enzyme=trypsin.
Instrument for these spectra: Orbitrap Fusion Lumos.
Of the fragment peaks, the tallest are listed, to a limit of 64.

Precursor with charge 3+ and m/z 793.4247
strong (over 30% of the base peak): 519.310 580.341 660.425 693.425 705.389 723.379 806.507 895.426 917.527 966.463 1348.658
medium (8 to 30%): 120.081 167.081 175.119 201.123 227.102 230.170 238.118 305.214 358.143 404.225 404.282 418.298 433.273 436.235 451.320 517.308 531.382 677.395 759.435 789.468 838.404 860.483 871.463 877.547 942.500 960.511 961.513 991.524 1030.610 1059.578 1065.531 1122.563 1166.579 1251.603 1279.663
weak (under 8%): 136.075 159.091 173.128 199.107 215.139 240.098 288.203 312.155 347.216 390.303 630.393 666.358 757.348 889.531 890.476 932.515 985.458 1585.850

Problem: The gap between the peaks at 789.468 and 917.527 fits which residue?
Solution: Subtraction gives 128.059, which matches the residue mass of glutamine (Q) (128.059).

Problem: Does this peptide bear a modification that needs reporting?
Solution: Yes, specifically a TMTpro tag on the N-terminus.

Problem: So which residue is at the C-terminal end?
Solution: Arginine (R).

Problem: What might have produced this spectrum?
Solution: (tmtpro)-LLEEQLPEMMTELLASAR
Estimated confidence: firm, 99%

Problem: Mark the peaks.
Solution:
1348.66 → y12
917.53 → b5
660.43 → b3
418.30 → b1
531.38 → b2
789.47 → b4
860.48 → y8
1122.56 → y10
991.52 → y9
175.12 → y1
1030.61 → b6
305.21 → cleaved tag
1251.60 → y11
759.44 → y7
517.31 → y5
404.23 → y4
358.14 → internal PEM
630.39 → y6
889.53 → a5
390.30 → a1

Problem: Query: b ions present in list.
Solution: b1, b2, b3, b4, b5 and b6.

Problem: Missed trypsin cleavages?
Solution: None.

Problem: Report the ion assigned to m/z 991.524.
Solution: The ion y9 gives the peak at m/z 991.524; it corresponds to the last 9 residues (MTELLASAR), charge 1+.